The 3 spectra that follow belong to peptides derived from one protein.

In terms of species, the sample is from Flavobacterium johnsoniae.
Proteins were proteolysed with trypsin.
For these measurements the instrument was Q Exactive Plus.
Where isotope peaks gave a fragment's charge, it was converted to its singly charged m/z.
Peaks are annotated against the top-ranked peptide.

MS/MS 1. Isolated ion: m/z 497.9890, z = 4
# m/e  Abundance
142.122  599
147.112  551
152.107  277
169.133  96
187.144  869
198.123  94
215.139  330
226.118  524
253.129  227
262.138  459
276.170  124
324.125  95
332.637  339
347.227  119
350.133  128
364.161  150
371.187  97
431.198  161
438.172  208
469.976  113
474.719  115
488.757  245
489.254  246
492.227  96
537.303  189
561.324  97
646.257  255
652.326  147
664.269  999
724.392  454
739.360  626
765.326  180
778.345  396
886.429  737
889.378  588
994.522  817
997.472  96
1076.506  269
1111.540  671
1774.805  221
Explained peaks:
y1 147.112
a2 187.144
b2 215.139
y2 262.138
int. FSD 350.133
int. PEH 364.161
y9 3+ 371.187
int. HQGD 438.172
y4 537.303
y5 652.326
int. PEHQGD 664.269
y6 739.360
y7 886.429
y9 1111.540
y15 1774.805
Best hit: LTPEHQGDPQFSDFKN[Deamidated]K
How sure: almost certain

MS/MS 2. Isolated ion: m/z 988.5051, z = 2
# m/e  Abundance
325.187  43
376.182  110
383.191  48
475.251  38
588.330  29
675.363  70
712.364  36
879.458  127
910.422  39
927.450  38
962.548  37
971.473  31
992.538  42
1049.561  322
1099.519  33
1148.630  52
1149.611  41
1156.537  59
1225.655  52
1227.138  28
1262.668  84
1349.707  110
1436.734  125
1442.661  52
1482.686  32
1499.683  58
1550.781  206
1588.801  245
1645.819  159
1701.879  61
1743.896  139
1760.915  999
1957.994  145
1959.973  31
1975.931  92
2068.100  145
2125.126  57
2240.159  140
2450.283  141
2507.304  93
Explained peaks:
int. PIN 325.187
y3 376.182
y4 475.251
y5 588.330
y6 675.363
y8 879.458
b9-NH3 910.422
b9 927.450
y9 992.538
y10 1049.561
y11 1148.630
y12 1262.668
y13 1349.707
y14 1436.734
y15 1550.781
y17-NH3 1743.896
y17 1760.915
Best hit: NTPINSSNVGLGFSLVNDK
How sure: almost certain

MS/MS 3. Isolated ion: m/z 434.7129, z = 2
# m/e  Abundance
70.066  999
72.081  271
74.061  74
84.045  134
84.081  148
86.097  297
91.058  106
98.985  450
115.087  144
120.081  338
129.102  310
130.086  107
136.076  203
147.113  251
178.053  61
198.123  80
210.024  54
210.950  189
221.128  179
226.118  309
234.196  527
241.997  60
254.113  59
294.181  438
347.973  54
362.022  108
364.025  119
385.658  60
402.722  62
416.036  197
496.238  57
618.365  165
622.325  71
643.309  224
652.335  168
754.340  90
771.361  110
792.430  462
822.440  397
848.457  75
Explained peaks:
immonium P 70.066
immonium Q-NH3 84.045
immonium K-NH3 84.081
immonium F 120.081
y1-H2O 129.102
y1-NH3 130.086
y1 147.113
a2 198.123
b2 226.118
y2 294.181
y4 496.238
y5 643.309
y6-NH3 754.340
y6 771.361
Best hit: PQFSDFK
How sure: almost certain

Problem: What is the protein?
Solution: Type IX secretion system membrane protein PorP/SprF (Fjoh_3951, A5FCV6).

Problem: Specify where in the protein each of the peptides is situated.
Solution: NTPINSSNVGLGFSLVNDK (69-87), LTPEHQGDPQFSDFKNK (130-146), PQFSDFK (138-144).

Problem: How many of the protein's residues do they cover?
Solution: Coverage: 36 of 303 residues, 12%.